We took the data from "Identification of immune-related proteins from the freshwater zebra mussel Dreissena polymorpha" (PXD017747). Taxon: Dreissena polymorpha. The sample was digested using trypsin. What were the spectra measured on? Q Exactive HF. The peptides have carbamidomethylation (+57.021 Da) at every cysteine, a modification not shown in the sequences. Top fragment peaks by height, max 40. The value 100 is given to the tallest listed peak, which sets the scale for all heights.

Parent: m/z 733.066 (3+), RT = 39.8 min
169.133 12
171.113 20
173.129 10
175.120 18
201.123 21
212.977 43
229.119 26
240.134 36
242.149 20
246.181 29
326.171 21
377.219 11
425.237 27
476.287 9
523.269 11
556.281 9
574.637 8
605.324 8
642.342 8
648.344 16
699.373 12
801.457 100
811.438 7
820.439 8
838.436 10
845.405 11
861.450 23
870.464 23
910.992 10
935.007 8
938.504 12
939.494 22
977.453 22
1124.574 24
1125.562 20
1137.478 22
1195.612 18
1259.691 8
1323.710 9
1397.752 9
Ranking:
  ISEKTTTIKDAAHPVEVMVK: 99%
Matched intensity: 53%; Cleavages seen: 10 of 19; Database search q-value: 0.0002; Protein match: Uncharacterized protein (DPMN_187043, A0A9D4I746); Protein positions: 61-80; Taxon: Dreissena polymorpha; Stretches of unproven order: I1-S2, E3-K4, T5-I8, D10-A12, P14-V15, V19-K20
Fragment assignments:
169.133 12 unassigned
171.113 20 unassigned
173.129 10 a(2)
175.120 18 unassigned
201.123 21 b(2)
212.977 43 unassigned
229.119 26 internal VE
240.134 36 unassigned
242.149 20 unassigned
246.181 29 y(2)
326.171 21 internal PVE
377.219 11 y(3)
425.237 27 internal PVEV
476.287 9 y(4)
523.269 11 unassigned
556.281 9 internal PVEVM
574.637 8 unassigned
605.324 8 y(5)
642.342 8 b(6)-H2O
648.344 16 unassigned
699.373 12 unassigned
801.457 100 y(7)
811.438 7 y(15)-NH3++
820.439 8 unassigned
838.436 10 unassigned
845.405 11 unassigned
861.450 23 b(16)++
870.464 23 y(16)++
910.992 10 b(17)++
935.007 8 unassigned
938.504 12 y(8)
939.494 22 unassigned
977.453 22 unassigned
1124.574 24 unassigned
1125.562 20 unassigned
1137.478 22 unassigned
1195.612 18 y(11)
1259.691 8 b(12)
1323.710 9 y(12)
1397.752 9 unassigned